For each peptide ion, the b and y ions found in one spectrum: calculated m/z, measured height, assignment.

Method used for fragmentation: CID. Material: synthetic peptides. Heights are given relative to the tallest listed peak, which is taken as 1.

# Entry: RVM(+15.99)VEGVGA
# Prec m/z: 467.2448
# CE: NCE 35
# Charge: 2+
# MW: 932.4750
m/z=147.0764 ab=0.21 ann=y2
m/z=246.1448 ab=0.02 ann=y3
m/z=303.1663 ab=0.07 ann=y4
m/z=344.6760 ab=0.01 ann=b6++
m/z=394.2102 ab=0.27 ann=b7++
m/z=403.2122 ab=0.04 ann=b3
m/z=422.7209 ab=0.71 ann=b8++
m/z=432.2089 ab=0.07 ann=y5
m/z=502.2806 ab=0.06 ann=b4
m/z=531.2773 ab=0.02 ann=y6
m/z=631.3232 ab=0.10 ann=b5
m/z=688.3447 ab=0.08 ann=b6
m/z=787.4131 ab=1.00 ann=b7
m/z=844.4346 ab=0.06 ann=b8
$$$$

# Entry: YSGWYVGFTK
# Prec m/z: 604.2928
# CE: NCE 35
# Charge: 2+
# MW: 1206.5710
m/z=248.1605 ab=0.05 ann=y2
m/z=251.1026 ab=0.19 ann=b2
m/z=308.1241 ab=0.03 ann=b3
m/z=395.2289 ab=0.05 ann=y3
m/z=450.7343 ab=0.02 ann=y7++
m/z=452.2504 ab=0.38 ann=y4
m/z=479.2451 ab=0.03 ann=y8++
m/z=494.2034 ab=0.23 ann=b4
m/z=522.7611 ab=0.04 ann=y9++
m/z=551.3188 ab=0.31 ann=y5
m/z=657.2667 ab=0.10 ann=b5
m/z=714.3821 ab=0.91 ann=y6
m/z=756.3351 ab=0.15 ann=b6
m/z=813.3566 ab=0.04 ann=b7
m/z=900.4614 ab=0.19 ann=y7
m/z=957.4828 ab=1.00 ann=y8
m/z=960.4250 ab=0.07 ann=b8
m/z=1044.5149 ab=0.23 ann=y9
m/z=1061.4727 ab=0.04 ann=b9
$$$$

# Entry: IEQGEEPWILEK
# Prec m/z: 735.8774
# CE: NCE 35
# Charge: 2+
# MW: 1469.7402
m/z=243.1339 ab=0.06 ann=b2
m/z=276.1554 ab=0.07 ann=y2
m/z=371.1925 ab=0.07 ann=b3
m/z=389.2395 ab=0.23 ann=y3
m/z=393.2314 ab=0.01 ann=y6++
m/z=428.2140 ab=0.03 ann=b4
m/z=502.3235 ab=0.06 ann=y4
m/z=522.2740 ab=0.02 ann=y8++
m/z=557.2566 ab=0.12 ann=b5
m/z=614.8140 ab=1.00 ann=y10++
m/z=679.3353 ab=0.06 ann=y11++
m/z=686.2991 ab=0.20 ann=b6
m/z=688.4028 ab=0.04 ann=y5
m/z=783.3519 ab=0.01 ann=b7
m/z=785.4556 ab=0.65 ann=y6
m/z=914.4982 ab=0.35 ann=y7
m/z=969.4312 ab=0.04 ann=b8
m/z=1043.5408 ab=0.10 ann=y8
m/z=1082.5153 ab=0.25 ann=b9
m/z=1100.5623 ab=0.40 ann=y9
m/z=1195.5994 ab=0.12 ann=b10
m/z=1228.6208 ab=0.17 ann=y10
m/z=1324.6420 ab=0.07 ann=b11
$$$$

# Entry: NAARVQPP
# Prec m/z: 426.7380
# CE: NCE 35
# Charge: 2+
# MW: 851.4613
m/z=186.0873 ab=0.51 ann=b2
m/z=257.1244 ab=0.58 ann=b3
m/z=298.6794 ab=0.03 ann=y5++
m/z=334.1979 ab=0.06 ann=y6++
m/z=341.1819 ab=0.02 ann=y3
m/z=369.2063 ab=0.79 ann=b7++
m/z=596.3515 ab=1.00 ann=y5
m/z=667.3886 ab=0.83 ann=y6
$$$$

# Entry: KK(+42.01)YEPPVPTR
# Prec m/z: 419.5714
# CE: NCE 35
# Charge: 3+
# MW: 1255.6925
m/z=187.1133 ab=0.10 ann=y3++
m/z=276.1666 ab=0.02 ann=y2
m/z=285.1739 ab=0.06 ann=y5++
m/z=296.1605 ab=0.03 ann=b4++
m/z=333.7003 ab=0.46 ann=y6++
m/z=344.6869 ab=0.26 ann=b5++
m/z=373.2194 ab=0.96 ann=y3
m/z=393.2133 ab=0.42 ann=b6++
m/z=442.7475 ab=1.00 ann=b7++
m/z=462.2711 ab=0.02 ann=b3
m/z=472.2878 ab=0.07 ann=y4
m/z=491.2738 ab=0.01 ann=b8++
m/z=564.8060 ab=0.01 ann=y9++
m/z=569.3406 ab=0.20 ann=y5
m/z=591.3137 ab=0.31 ann=b4
m/z=666.3933 ab=0.01 ann=y6
m/z=688.3665 ab=0.09 ann=b5
m/z=884.4876 ab=0.05 ann=b7
$$$$

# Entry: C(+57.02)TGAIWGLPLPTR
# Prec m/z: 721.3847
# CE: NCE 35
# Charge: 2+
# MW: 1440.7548
m/z=262.0856 ab=0.11 ann=b2
m/z=276.1666 ab=0.08 ann=y2
m/z=373.2194 ab=0.22 ann=y3
m/z=377.2345 ab=0.64 ann=y7++
m/z=390.1442 ab=1.00 ann=b4
m/z=470.2742 ab=0.06 ann=y8++
m/z=486.3035 ab=0.11 ann=y4
m/z=503.2282 ab=0.53 ann=b5
m/z=526.8162 ab=0.08 ann=y9++
m/z=562.3348 ab=0.03 ann=y10++
m/z=583.3562 ab=0.44 ann=y5
m/z=590.8455 ab=0.19 ann=y11++
m/z=641.3693 ab=0.03 ann=y12++
m/z=689.3076 ab=0.42 ann=b6
m/z=696.4403 ab=0.08 ann=y6
m/z=746.3290 ab=0.06 ann=b7
m/z=753.4617 ab=0.25 ann=y7
m/z=859.4131 ab=0.19 ann=b8
m/z=939.5411 ab=0.39 ann=y8
m/z=1052.6251 ab=0.61 ann=y9
m/z=1069.5499 ab=0.06 ann=b10
m/z=1166.6027 ab=0.11 ann=b11
m/z=1180.6837 ab=0.06 ann=y11
m/z=1267.6504 ab=0.47 ann=b12
$$$$

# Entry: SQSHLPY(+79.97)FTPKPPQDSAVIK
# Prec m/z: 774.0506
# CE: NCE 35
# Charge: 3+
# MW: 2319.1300
m/z=260.1969 ab=0.12 ann=y2
m/z=303.1299 ab=0.05 ann=b3
m/z=316.6843 ab=0.03 ann=y6++
m/z=325.6665 ab=0.04 ann=b6++
m/z=359.2653 ab=0.08 ann=y3
m/z=429.2400 ab=0.05 ann=y8++
m/z=430.3024 ab=0.05 ann=y4
m/z=440.1888 ab=0.15 ann=b4
m/z=477.7664 ab=0.65 ann=y9++
m/z=517.3344 ab=0.26 ann=y5
m/z=541.8138 ab=0.09 ann=y10++
m/z=553.2729 ab=0.49 ann=b5
m/z=571.2393 ab=0.11 ann=b9++
m/z=590.3402 ab=0.28 ann=y11++
m/z=619.7657 ab=0.07 ann=b10++
m/z=632.3614 ab=0.15 ann=y6
m/z=640.8641 ab=0.11 ann=y12++
m/z=650.3256 ab=0.12 ann=b6
m/z=683.8132 ab=0.12 ann=b11++
m/z=714.3983 ab=0.04 ann=y13++
m/z=732.3396 ab=0.20 ann=b12++
m/z=760.4199 ab=0.18 ann=y7
m/z=780.8660 ab=0.04 ann=b13++
m/z=835.9131 ab=0.05 ann=y14++
m/z=844.8953 ab=0.07 ann=b14++
m/z=857.4727 ab=0.19 ann=y8
m/z=884.4395 ab=0.96 ann=y15++
m/z=893.3553 ab=0.09 ann=b7
m/z=902.4088 ab=0.36 ann=b15++
m/z=940.9815 ab=0.68 ann=y16++
m/z=945.9247 ab=0.09 ann=b16++
m/z=954.5255 ab=1.00 ann=y9
m/z=981.4433 ab=0.18 ann=b17++
m/z=1009.5110 ab=0.20 ann=y17++
m/z=1030.9775 ab=0.58 ann=b18++
m/z=1040.4237 ab=0.09 ann=b8
m/z=1053.0270 ab=0.20 ann=y18++
m/z=1082.6205 ab=0.04 ann=y10
m/z=1087.5195 ab=0.26 ann=b19++
m/z=1117.0563 ab=0.04 ann=y19++
m/z=1141.4714 ab=0.23 ann=b9
m/z=1179.6732 ab=0.18 ann=y11
m/z=1238.5242 ab=0.01 ann=b10
m/z=1280.7208 ab=0.01 ann=y12
m/z=1366.6191 ab=0.11 ann=b11
m/z=1427.7893 ab=0.01 ann=y13
$$$$

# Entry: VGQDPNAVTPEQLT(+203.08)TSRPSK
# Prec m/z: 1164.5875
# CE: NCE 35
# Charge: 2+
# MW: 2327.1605
m/z=400.1827 ab=0.02 ann=b4
m/z=487.2987 ab=0.01 ann=y4
m/z=497.2354 ab=0.03 ann=b5
m/z=574.3307 ab=0.02 ann=y5
m/z=611.2784 ab=0.01 ann=b6
m/z=675.3784 ab=0.04 ann=y6
m/z=682.3155 ab=0.04 ann=b7
m/z=781.3839 ab=0.13 ann=b8
m/z=882.4316 ab=0.11 ann=b9
m/z=964.9998 ab=1.00 ann=y16++
m/z=979.4843 ab=0.04 ann=b10
m/z=999.4924 ab=0.06 ann=b17++
m/z=1022.5133 ab=0.03 ann=y17++
m/z=1086.5426 ab=0.01 ann=y18++
m/z=1092.5895 ab=0.02 ann=y8
m/z=1108.5270 ab=0.03 ann=b11
m/z=1220.6481 ab=0.03 ann=y9
m/z=1349.6696 ab=0.03 ann=b13
m/z=1446.7434 ab=0.25 ann=y11
m/z=1547.7911 ab=0.21 ann=y12
m/z=1646.8595 ab=0.03 ann=y13
m/z=1717.8967 ab=0.02 ann=y14
m/z=1997.9774 ab=0.02 ann=b17
$$$$